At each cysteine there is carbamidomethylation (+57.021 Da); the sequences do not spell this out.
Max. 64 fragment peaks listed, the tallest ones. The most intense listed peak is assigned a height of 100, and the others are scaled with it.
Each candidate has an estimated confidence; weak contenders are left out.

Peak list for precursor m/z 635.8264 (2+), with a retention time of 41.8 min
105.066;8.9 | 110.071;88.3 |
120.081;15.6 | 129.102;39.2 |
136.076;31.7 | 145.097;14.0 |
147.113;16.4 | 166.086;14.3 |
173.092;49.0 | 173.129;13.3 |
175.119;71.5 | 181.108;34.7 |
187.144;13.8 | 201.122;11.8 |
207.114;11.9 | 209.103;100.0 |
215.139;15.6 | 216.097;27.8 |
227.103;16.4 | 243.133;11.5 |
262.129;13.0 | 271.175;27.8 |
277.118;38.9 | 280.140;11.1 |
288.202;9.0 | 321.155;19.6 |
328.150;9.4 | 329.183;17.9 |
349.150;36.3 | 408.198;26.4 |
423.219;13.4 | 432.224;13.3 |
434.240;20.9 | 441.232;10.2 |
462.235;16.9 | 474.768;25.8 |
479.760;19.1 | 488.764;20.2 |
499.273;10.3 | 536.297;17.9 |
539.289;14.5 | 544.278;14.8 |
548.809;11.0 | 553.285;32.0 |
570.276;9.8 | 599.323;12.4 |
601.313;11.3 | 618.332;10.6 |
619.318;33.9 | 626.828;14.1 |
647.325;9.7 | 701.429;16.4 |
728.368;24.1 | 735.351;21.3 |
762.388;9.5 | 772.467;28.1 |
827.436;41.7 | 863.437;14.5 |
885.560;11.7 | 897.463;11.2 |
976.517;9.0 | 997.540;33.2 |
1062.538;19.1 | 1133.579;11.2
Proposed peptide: HAAQKPETLEF
Confidence: near certain, 99%
Modifications: none
Monoisotopic mass: 1269.6354 Da
Error: +2.3 ppm
Intensity explained: 46%
Bond coverage: 9 of 10
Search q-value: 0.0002
Residues whose order the peaks leave open: P6-E7
Marked peaks: {"b2+": 209.10, "H immonium": 110.07, "y2-H2O+": 277.12, "a2+": 181.11, "b10++": 553.29, "b4+": 408.20, "y6+": 735.35, "b9++": 488.76, "b9-H2O++": 479.76, "y9+": 1062.54, "b5+": 536.30, "internal PE": 227.10, "internal TL": 215.14, "F immonium": 120.08, "b10-H2O++": 544.28, "b8+": 863.44, "y1+": 166.09, "internal TL-CO": 187.14, "b8-H2O++": 423.22, "b8++": 432.22, "b3-H2O+": 262.13, "internal LE": 243.13, "y10+": 1133.58, "b3+": 280.14, "internal PETL": 441.23, "internal PETLE": 570.28, "b7+": 762.39, "internal PET": 328.15, "b9+": 976.52}

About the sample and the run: The digestion used trypsin.